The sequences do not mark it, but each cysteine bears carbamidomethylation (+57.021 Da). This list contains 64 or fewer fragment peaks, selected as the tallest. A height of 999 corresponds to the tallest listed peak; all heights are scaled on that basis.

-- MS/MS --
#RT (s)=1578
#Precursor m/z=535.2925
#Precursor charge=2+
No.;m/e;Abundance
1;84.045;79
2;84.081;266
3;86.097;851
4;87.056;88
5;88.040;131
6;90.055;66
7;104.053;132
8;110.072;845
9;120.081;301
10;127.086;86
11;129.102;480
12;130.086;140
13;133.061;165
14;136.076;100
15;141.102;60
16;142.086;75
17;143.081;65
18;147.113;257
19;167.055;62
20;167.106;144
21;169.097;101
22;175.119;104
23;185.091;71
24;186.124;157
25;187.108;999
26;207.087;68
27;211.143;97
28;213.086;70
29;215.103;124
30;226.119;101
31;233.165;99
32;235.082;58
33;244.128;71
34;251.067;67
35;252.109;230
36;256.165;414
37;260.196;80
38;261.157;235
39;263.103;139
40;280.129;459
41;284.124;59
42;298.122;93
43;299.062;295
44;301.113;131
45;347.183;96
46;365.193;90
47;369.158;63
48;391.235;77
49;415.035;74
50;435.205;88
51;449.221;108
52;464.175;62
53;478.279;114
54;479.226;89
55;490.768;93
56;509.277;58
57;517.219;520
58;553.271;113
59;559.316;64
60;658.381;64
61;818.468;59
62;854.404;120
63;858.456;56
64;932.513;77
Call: HNLLLSMNK
P(correct): 0.99
Monoisotopic mass: 1068.5750 Da
Mass error: -4.3 ppm
Intensity explained: 39%
Bond coverage: 7 of 8
Protein: NADH-quinone oxidoreductase subunit B (nuoB, Q1D8S3)
Organism: Myxococcus xanthus
Residues whose order the peaks leave open: S6-M7
Explained peaks: 86.097 (L/I immonium); 110.072 (H immonium); 129.102 (y1-H2O); 84.081 (K-NH3 immonium); 147.113 (y1); 261.157 (y2); 252.109 (b2); 130.086 (y1-NH3); 104.053 (M immonium); 478.279 (b4); 347.183 (b3-H2O); 365.193 (b3); 479.226 (y4); 87.056 (N immonium); 932.513 (y8); 244.128 (y2-NH3); 818.468 (y7); 235.082 (b2-NH3)

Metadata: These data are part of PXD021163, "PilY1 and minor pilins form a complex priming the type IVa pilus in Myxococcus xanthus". The sample was obtained from Myxococcus xanthus DK 1622. Sample conditions: strain: DK1622 derivative. The peptides come from proteins digested with trypsin. Instrument used: Q Exactive.